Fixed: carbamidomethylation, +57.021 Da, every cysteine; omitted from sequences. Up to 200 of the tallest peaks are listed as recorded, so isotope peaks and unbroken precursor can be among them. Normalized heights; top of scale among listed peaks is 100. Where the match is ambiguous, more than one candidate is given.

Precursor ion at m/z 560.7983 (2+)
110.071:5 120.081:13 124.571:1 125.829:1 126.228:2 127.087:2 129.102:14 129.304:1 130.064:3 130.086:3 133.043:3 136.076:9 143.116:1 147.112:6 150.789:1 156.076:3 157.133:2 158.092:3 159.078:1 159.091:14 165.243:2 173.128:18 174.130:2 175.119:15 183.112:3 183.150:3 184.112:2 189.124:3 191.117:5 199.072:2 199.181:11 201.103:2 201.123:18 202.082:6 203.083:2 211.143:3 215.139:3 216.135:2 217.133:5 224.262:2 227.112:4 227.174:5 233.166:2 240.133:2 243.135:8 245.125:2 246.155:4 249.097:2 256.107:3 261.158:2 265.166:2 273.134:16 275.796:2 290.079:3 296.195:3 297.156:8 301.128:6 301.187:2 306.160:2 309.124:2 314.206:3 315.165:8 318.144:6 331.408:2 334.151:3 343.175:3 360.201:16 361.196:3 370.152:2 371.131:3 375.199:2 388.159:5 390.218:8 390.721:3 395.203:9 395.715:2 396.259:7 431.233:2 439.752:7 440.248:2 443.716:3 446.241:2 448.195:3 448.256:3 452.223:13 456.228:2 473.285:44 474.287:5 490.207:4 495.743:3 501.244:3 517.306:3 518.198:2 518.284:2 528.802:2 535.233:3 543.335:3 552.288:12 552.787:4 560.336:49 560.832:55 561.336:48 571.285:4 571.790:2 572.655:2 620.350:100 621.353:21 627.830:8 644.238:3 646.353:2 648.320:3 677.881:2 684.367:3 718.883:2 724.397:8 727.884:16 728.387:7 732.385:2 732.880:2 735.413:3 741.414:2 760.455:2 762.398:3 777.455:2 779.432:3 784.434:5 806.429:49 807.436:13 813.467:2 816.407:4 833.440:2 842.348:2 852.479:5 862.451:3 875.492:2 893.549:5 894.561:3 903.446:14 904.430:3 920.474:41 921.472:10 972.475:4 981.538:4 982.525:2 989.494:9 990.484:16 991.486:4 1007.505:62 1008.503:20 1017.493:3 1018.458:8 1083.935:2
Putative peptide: ISNWFINAR
Estimated confidence: 99%
Mods: none | Chemical formula: C52H77N15O13 | Calculated monoisotopic mass: 1119.5825 Da | Precursor mass error: -0.4 ppm | Explained intensity: 55% | Measured neutral mass: 1119.582 Da | Residues the ladder does not order: none
Fragment assignments: 120.081 [imm. F], 158.092 [y1-NH3], 159.091 [imm. W], 173.128 [a2], 174.130 [a2 iso1], 175.119 [y1], 183.112 [b2-H2O], 201.123 [b2], 202.082 [internal SN], 233.166 [internal FI-CO], 246.155 [y2], 261.158 [internal FI], 273.134 [internal NW-CO], 297.156 [b3-H2O], 301.128 [internal NW], 315.165 [b3], 343.175 [y3-NH3], 360.201 [y3], 370.152 [internal SNW-H2O], 388.159 [internal SNW], 395.203 [y6-NH3++], 446.241 [internal FINA], 448.195 [internal NWF], 452.223 [y7-NH3++], 473.285 [y4], 474.287 [y4 iso1], 495.743 [y8-NH3++], 501.244 [b4], 535.233 [internal SNWF], 552.288 [p-NH3++], 552.787 [p-NH3++ iso1], 620.350 [y5], 621.353 [y5 iso1], 648.320 [b5], 806.429 [y6], 807.436 [y6 iso1], 903.446 [y7-NH3], 920.474 [y7], 921.472 [y7 iso1], 989.494 [y8-H2O], 990.484 [y8-NH3], 991.486 [y8-NH3 iso1], 1007.505 [y8], 1008.503 [y8 iso1]

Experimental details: Experimental condition: run type: standard. Peptide fragmentation: HCD. No biological sample was used; the peptides were synthesised.